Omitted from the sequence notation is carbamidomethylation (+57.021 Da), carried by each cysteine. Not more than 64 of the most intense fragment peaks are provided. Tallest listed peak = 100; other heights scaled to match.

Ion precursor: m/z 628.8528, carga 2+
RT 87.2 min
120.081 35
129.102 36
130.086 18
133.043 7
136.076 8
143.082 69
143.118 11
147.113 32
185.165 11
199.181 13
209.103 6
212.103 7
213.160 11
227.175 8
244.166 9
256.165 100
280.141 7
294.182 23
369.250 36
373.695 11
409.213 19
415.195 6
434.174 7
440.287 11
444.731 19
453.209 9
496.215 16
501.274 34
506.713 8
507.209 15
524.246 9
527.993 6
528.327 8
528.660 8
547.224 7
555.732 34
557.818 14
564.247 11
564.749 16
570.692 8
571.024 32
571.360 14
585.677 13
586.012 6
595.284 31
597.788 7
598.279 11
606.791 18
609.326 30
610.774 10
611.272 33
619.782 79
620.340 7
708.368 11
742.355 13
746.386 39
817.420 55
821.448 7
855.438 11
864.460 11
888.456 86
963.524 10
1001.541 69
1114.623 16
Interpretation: [+43.0058]-VILAAHSEVFK
Reliability: probable
PTMs: carbamylation on the N-terminus
Monoisotopic mass: 1255.6925 Da
Error: -1.1 ppm
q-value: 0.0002
Protein: Uncharacterized protein LOC113494602 (LOC113494602, A0A7E5VKU7)
Neutral mass: 1255.691 Da
Order not shown by the fragments: S7-E8
Fragment assignments: imm. F = 120.081 | y1-H2O+ = 129.102 | y1-NH3+ = 130.086 | b1+ = 143.082 | y1+ = 147.113 | int(IL-CO) = 199.181 | int(AH) = 209.103 | int(IL) = 227.175 | b2+ = 256.165 | int(AAH) = 280.141 | y2+ = 294.182 | b3+ = 369.250 | y6++ = 373.695 | y7++ = 409.213 | b4+ = 440.287 | y8++ = 444.731 | int(HSEV) = 453.209 | y9++ = 501.274 | y10++ = 557.818 | y5+ = 609.326 | prec-NH3++ = 620.340 | y6+ = 746.386 | y7+ = 817.420 | b8+ = 864.460 | y8+ = 888.456 | b9+ = 963.524 | y9+ = 1001.541 | y10+ = 1114.623

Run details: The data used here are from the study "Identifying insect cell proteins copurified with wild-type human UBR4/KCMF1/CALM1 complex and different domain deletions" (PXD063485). The sample originates from Trichoplusia ni. Recorded for this sample: strain: High Five cells; material: purified recombinant human UBR4/KCMF1/CALM1 complex with copurified insect proteins; extract: HisTrap affinity and size-exclusion purification. The protease here was trypsin. These are HCD spectra acquired on Orbitrap Exploris 480.